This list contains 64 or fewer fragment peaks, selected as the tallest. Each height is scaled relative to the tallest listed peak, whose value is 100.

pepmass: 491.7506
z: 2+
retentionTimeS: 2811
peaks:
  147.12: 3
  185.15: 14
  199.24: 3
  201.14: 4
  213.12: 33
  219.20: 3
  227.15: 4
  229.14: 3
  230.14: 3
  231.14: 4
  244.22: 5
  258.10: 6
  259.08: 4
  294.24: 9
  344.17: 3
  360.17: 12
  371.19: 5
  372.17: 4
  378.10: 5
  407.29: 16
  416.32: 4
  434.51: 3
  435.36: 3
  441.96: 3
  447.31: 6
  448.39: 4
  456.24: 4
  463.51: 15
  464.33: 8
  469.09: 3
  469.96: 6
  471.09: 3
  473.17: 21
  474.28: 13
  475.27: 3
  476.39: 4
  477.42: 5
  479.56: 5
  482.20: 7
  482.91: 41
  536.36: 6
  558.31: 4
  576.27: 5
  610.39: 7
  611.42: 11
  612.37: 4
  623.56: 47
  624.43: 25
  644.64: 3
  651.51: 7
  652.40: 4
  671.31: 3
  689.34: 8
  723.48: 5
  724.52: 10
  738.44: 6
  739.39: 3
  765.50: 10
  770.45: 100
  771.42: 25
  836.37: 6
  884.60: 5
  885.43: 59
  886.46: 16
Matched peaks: y1 +K (147.12), y2 +F (294.24), y3 +L (407.29), y4 +E (536.36), y5 +S (623.56), y6 +F (770.45), y7 +D (885.43), b2 +PD (213.12), b3 +F (360.17), b4 +S (447.31), b5 +E (576.27), b6 +L (689.34), b7 +F (836.37), b5-H2O (558.31), b6-H2O (671.31), a2 (185.15), precursor-H2O^2 (482.91), y5+i (624.43), y6+i (771.42), y7+i (886.46)
Candidates, best first:
* PDFSELFK	99%
PTMs: none | Chemical formula: C47H67N9O14 | Calculated mass: 981.4807 Da | Mass error: +6.0 ppm | Intensity explained: 64% | Bonds covered: 7 of 7 | Specificity: one end was not made by the enzyme | Stretches of unproven order: none

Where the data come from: The sample: run type: standard; material: synthetic tryptic peptide pool. Instrument and fragmentation method: Orbitrap Fusion ETD, CID. Fragment m/z values are accurate only to about 0.5. No biological sample was used; the peptides were synthesised.